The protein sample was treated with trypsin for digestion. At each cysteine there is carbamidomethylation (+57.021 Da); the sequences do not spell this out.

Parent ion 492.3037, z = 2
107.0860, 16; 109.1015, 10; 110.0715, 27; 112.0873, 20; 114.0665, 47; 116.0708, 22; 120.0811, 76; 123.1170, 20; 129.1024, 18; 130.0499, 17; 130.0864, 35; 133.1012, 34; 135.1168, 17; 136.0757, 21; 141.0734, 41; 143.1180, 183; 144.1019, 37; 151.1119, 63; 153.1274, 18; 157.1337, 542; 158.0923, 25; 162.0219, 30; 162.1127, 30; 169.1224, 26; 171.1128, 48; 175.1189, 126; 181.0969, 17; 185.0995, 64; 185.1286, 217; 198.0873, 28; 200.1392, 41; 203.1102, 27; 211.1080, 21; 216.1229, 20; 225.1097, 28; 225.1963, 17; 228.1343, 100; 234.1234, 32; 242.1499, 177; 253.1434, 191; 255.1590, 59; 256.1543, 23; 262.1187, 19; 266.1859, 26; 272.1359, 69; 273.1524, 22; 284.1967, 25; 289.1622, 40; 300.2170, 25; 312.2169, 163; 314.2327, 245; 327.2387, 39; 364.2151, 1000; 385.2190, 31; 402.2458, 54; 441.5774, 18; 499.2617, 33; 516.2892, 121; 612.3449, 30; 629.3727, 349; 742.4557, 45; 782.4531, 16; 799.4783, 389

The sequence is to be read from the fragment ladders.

The neutral mass is 982.593 Da for the 2+ precursor at m/z 492.3037.

Here is the y series, read from the C-terminus and starting from water plus a proton (19.018):
y1 175.1189: +156.1011 = R
y2 289.1622: +114.0433 = N
y3 402.2458: +113.0836 = L/I
y4 516.2892: +114.0434 = N
y5 629.3727: +113.0835 = L/I
y6 742.4557: +113.0830 = L/I
y7 799.4783: +57.0226 = G
From: last y ion; to: whole peptide (MH+); difference: 184.12 = a gap that fits A + L/I (order open)

With a proton (1.007) as the starting point, the b ladder from the N-terminus reads:
b2 185.1286: +184.1213 = a gap that fits A + L/I (order open)
b3 242.1499: +57.0213 = G

So far the sequence reads (184.1213 Da)GLLNLNR, with masses in place of the unread parts. I and L are not distinguished.

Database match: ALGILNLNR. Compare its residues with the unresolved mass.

184.1213 Da is AL, whose residues add up to 184.121.
Calculated mass 982.592 Da; observed 982.593 Da.

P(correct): 99%
Peak labels:
112.0873: Imm-R-NH3
143.1180: int(LG-CO)
157.1337: a2
158.0923: y1-NH3
171.1128: int(LG)
175.1189: y1
185.1286: b2
200.1392: int(LN-CO)
228.1343: int(LN)
242.1499: b3
272.1359: y2-NH3
284.1967: int(LGI)
289.1622: y2
385.2190: y3-NH3
402.2458: y3
499.2617: y4-NH3
516.2892: y4
612.3449: y5-NH3
629.3727: y5
742.4557: y6
782.4531: y7-NH3
799.4783: y7